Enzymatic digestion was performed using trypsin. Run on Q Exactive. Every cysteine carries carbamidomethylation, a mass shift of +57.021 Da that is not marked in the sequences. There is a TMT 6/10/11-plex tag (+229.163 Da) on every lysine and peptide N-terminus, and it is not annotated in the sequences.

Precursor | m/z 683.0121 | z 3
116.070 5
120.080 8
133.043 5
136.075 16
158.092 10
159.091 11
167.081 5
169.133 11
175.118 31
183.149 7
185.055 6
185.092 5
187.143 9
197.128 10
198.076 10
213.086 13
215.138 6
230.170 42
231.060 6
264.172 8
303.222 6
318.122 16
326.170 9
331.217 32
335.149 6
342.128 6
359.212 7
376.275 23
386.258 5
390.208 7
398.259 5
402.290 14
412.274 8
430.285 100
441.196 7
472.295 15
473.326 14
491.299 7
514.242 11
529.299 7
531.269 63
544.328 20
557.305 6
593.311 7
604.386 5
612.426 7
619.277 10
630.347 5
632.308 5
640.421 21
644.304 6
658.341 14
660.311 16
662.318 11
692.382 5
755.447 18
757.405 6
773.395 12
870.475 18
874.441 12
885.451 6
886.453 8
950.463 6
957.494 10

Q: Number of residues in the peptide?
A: 16 residues in total.

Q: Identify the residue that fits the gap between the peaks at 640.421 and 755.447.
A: The step is 115.026; aspartate (D) has residue mass 115.027 and matches it.

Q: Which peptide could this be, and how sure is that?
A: TVPIDDSSETLEPVCR - 0.99

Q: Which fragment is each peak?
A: y1 at 175.118; y2 at 335.149; y4 at 531.269; y5 at 660.311; y6 at 773.395; y7 at 874.441; b1 at 331.217; b2 at 430.285; b4 at 640.421; b5 at 755.447; b6 at 870.475; y1-NH3 at 158.092; y2-NH3 at 318.122; y4-NH3 at 514.242; b2-H2O at 412.274; a1 at 303.222; a2 at 402.290; a4 at 612.426; VP-CO internal at 169.133; TL-CO internal at 187.143; VP internal at 197.128; TL internal at 215.138; DD internal at 231.060; PID internal at 326.170; PIDD internal at 441.196; Imm-C(cam) at 133.043; whole tag at 230.170

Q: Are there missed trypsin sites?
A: None were missed.

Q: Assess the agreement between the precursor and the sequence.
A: The theoretical m/z is 683.0120, which gives an error of +0.1 ppm.